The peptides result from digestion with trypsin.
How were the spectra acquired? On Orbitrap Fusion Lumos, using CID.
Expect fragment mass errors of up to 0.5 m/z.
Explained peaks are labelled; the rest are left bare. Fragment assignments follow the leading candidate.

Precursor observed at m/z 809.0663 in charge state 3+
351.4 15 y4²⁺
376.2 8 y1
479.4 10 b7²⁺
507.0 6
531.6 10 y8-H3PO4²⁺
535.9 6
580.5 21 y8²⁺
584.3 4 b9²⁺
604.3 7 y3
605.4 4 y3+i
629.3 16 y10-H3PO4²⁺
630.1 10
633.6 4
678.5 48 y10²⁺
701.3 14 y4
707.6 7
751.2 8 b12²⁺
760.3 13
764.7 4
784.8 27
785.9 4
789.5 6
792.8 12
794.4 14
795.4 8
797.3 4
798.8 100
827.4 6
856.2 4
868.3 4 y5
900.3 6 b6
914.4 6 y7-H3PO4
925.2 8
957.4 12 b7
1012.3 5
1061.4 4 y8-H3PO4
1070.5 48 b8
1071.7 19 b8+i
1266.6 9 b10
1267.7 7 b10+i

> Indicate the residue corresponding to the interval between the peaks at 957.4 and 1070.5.
The residue mass of leucine or isoleucine (L/I) is 113.1, which matches the gap of 113.1.

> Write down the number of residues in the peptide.
Its length is 18 residues.

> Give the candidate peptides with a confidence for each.
(+229.16)-PSDNEQGLPVFSGS(+79.97)PPMK(+229.16) (firm, 98%)

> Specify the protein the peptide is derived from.
BCL-6 corepressor (BCOR, Q6W2J9), residues 1277 to 1294.

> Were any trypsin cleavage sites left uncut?
Missed sites: 0.